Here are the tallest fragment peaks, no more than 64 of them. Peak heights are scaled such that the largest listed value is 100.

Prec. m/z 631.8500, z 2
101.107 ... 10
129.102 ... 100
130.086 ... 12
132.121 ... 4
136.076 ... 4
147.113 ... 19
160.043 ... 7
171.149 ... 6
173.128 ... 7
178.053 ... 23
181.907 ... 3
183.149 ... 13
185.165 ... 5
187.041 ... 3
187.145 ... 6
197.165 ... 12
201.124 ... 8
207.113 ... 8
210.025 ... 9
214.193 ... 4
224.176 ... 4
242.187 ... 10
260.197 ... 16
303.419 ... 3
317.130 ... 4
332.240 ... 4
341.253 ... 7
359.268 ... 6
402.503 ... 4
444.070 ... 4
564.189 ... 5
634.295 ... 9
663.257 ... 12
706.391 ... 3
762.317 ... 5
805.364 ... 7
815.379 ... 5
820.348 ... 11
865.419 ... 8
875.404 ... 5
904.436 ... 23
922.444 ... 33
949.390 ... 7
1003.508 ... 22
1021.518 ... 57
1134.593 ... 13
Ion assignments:
mz,ion
147.113,y1
260.197,y2
359.268,y3
865.419,y7
922.444,y8
1021.518,y9
1134.593,y10
242.187,b2
341.253,b3
805.364,b7
904.436,b8
1003.508,b9
129.102,y1-H2O
130.086,y1-NH3
224.176,b2-H2O
101.107,a1
214.193,a2
317.130,int VGC[+57.0215]
Call: KIVGC[+57.0215]SC[+57.0215]VVIK, probability 99%
Molecular formula: C54H99N15O15S2; Precursor error: -2.5 ppm; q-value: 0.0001; Order taken from the database: C5-C7

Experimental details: Proteolytic enzyme: trypsin. Peptides were fragmented with HCD and the spectra were recorded on Q Exactive.